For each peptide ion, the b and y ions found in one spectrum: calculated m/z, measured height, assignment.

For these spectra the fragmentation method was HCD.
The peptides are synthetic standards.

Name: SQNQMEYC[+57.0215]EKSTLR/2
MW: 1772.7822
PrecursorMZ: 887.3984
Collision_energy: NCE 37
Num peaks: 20
175.119 29 y1
216.098 100 b2
288.203 10 y2
330.141 19 b3
389.251 15 y3
447.229 4 y7++
458.199 17 b4
476.283 43 y4
528.761 5 y8++
589.240 4 b5
604.378 39 y5
722.832 3 y11++
733.420 29 y6
779.853 8 y12++
893.451 63 y7
1056.514 100 y8
1185.557 81 y9
1316.597 76 y10
1444.656 10 y11
1558.699 12 y12

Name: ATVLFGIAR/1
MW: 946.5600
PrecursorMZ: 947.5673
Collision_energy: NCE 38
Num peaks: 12
173.092 23 b2
175.119 100 y1
246.156 21 y2
272.160 50 b3
359.240 4 y3
385.245 33 b4
416.262 23 y4
532.313 6 b5
563.330 10 y5
589.334 15 b6
676.414 6 y6
775.482 6 y7

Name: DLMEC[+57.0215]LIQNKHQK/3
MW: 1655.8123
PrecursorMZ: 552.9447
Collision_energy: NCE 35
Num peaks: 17
138.089 5 y2++
147.113 83 y1
229.118 100 b2
275.171 18 y2
360.159 6 b3
412.230 33 y3
448.259 9 y7++
504.801 13 y8++
540.325 14 y4
584.816 50 y9++
649.338 57 y10++
654.368 23 y5
714.858 91 y11++
782.427 32 y6
895.511 33 y7
1008.595 12 y8
1168.625 10 y9

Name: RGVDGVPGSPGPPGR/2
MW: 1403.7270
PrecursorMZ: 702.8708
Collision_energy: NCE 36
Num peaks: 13
175.119 20 y1
426.246 7 y4
428.225 100 b4
485.247 6 b5
580.320 15 y6
584.315 22 b6
738.389 8 b8
821.426 38 y9
825.421 23 b9
977.516 89 y11
979.496 22 b11
1230.623 8 b14
1248.633 14 y14

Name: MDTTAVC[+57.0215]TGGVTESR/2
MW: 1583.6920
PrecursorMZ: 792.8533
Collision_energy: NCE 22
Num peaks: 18
247.075 4 b2
262.151 10 y2
348.122 5 b3
391.194 5 y3
492.241 11 y4
520.207 26 b5
619.276 32 b6
648.331 6 y6
669.820 12 y13++
705.353 23 y7
779.306 8 b7
806.400 32 y8
880.354 9 b8
966.431 100 y9
1065.499 68 y10
1093.465 4 b11
1136.536 20 y11
1237.584 10 y12

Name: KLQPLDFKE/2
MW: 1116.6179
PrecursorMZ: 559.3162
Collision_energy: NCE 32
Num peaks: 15
148.060 38 y1
242.186 18 b2
276.155 38 y2
326.171 31 y5++
370.245 67 b3
423.224 49 y3
538.251 18 y4
580.382 11 b5
651.335 7 y5
695.409 67 b6
748.388 100 y6
842.477 42 b7
876.446 13 y7
970.572 7 b8
989.530 20 y8